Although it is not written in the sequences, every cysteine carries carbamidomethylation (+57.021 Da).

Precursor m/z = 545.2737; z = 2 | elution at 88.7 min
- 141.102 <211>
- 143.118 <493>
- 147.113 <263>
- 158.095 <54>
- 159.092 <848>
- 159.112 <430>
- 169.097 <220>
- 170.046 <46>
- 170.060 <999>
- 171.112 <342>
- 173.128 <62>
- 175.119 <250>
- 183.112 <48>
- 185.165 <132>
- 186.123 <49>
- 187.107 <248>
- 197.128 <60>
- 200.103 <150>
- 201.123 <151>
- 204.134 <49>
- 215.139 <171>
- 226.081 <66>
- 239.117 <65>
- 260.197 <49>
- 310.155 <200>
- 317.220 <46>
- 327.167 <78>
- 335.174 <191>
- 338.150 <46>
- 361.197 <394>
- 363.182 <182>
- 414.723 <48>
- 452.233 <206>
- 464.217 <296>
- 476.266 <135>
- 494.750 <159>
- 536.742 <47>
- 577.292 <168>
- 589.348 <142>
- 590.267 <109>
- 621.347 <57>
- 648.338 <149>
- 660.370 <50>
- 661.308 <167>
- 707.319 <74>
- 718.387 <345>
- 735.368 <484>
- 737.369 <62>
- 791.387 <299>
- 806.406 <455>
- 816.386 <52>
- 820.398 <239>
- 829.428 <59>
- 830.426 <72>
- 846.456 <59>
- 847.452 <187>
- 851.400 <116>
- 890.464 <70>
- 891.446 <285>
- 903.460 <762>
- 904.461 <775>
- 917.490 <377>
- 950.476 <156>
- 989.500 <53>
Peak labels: 159.092 Imm-W, 904.461 y9 iso1, 903.460 y9, 735.368 y7, 806.406 y8, 464.217 y4, 147.113 y1, 452.233 y9++, 335.174 y3, 648.338 y6, 327.167 internal PASA
Proposed sequence: WPASAIEGMK
P(correct): 95%
Chemical formula: C49H76N12O14S
Cleavages seen: 7 of 9
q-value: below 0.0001
Protein match: MurD protein (murD, Q6MRM3)
Protein's organism: Bdellovibrio bacteriovorus
Order taken from the database: A5-I6, G8-M9
Probable second peptide in the scan: AVAQELIGMR (2+), giving 171.112 b2, 175.119 y1, 363.182 y3, 476.266 y4, 589.348 y5, 718.387 y6, 917.490 y8

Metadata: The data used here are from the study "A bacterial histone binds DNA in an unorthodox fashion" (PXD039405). The sample: organism: Bdellovibrio bacteriovorus; material: cells; extract: whole cell extract; method: Q Exactive, HCD, 120 min gradient. The proteins had been digested by trypsin. The method of fragmentation was HCD.